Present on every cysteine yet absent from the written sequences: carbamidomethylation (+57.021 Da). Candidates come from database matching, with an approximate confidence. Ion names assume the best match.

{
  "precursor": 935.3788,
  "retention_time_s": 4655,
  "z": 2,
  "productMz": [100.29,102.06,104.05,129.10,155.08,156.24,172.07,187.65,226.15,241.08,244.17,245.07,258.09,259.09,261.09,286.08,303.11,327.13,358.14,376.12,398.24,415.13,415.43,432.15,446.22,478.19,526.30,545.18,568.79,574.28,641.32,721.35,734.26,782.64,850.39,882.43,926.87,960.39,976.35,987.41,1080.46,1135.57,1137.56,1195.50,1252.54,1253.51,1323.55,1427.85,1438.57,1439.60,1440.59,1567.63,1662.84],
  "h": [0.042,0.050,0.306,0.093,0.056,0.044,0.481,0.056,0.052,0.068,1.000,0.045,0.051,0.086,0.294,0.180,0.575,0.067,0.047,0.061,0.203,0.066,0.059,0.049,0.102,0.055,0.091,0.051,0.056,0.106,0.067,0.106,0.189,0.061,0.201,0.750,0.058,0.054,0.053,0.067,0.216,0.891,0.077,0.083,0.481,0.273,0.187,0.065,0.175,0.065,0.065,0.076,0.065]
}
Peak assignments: {"y2 +PK": 244.17, "y4 +SD": 446.22, "y5 +Q": 574.28, "y6 +F": 721.35, "y7 +E": 850.39, "y10 +DTE": 1195.50, "y11 +G": 1252.54, "y12 +A": 1323.55, "y13 +D": 1438.57, "y14 +E": 1567.63, "b2 +NG": 172.07, "b3 +M": 303.11, "b4 +E": 432.15, "y1-H2O": 129.10, "y2-H2O": 226.15, "b3-NH3": 286.08, "b4-NH3": 415.13, "p-NH3++": 926.87, "int(EE-H2O)": 241.08, "int(ED)": 245.07, "int(EE)": 259.09, "int(ME)": 261.09, "int(MED)": 376.12, "int(FQSD)": 478.19, "immonium E": 102.06, "immonium M": 104.05}
Matches:
  NGMEDAGDTEEFQSDPK, probability 0.99
Modifications: none; Chemical formula: C75H112N20O34S; Calculated mass: 1868.7371 Da; Share of listed intensity explained: 57%; Backbone bonds with an ion: 11 of 16; Protein match: Synaptotagmin-like protein 2 (SYTL2, Q9HCH5); Location: 366-382; Species: Homo sapiens; Neutral mass: 1868.743 Da; Residues whose order the peaks leave open: N1-G2, D8-E10, S14-D15, P16-K17

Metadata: Biological source: Homo sapiens. Experimental condition: material: colorectal tissue, microdissected cells (FFPE); clinical group: adenoma. Proteins were digested with trypsin. Dissociation method: HCD.